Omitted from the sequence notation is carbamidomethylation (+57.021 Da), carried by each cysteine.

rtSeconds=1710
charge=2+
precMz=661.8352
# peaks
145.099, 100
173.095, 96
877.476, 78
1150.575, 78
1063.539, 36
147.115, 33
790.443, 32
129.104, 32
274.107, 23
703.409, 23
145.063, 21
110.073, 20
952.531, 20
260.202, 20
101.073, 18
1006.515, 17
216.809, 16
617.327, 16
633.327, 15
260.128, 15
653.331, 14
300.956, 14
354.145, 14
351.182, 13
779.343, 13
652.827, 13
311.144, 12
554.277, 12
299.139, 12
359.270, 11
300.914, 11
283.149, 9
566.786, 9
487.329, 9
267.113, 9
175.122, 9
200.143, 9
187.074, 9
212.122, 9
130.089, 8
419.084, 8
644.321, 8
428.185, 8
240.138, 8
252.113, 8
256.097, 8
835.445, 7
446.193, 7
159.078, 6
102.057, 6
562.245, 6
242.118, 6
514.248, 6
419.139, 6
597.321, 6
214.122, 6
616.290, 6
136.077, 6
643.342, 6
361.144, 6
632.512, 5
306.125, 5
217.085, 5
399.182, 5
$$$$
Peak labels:
147.115 → y1 +K
260.202 → y2 +I
359.270 → y3 +V
487.329 → y4 +Q
703.409 → y6 +SE
790.443 → y7 +S
877.476 → y8 +S
1006.515 → y9 +E
1063.539 → y10 +G
1150.575 → y11 +S
173.095 → b2 +TA
260.128 → b3 +S
446.193 → b5 +GE
129.104 → y1-H2O
130.089 → y1-NH3
566.786 → y11-H2O(2+)
242.118 → b3-H2O
299.139 → b4-H2O
428.185 → b5-H2O
145.099 → a2
652.827 → parent-H2O(2+)
145.063 → int. SG
159.078 → int. AS
187.074 → int. GE
217.085 → int. ES
256.097 → int. SGE-H2O
274.107 → int. SGE
101.073 → Imm-Q
102.057 → Imm-E
653.331 → parent-H2O(2+)+i
Best hit: TASGESSSEQVIK [0.99]
Formula: C53H91N15O24
Calculated mass: 1321.6361 Da
Precursor mass error: +14.9 ppm
Intensity explained: 70%

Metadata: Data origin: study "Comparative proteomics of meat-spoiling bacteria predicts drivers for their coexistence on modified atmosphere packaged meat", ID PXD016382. Sample details: material: bacterial cells; medium: meat simulation medium; time: exponential growth phase. The digestion used trypsin. The peptide ions were fragmented by HCD; the mass spectrometer was Q Exactive HF-X.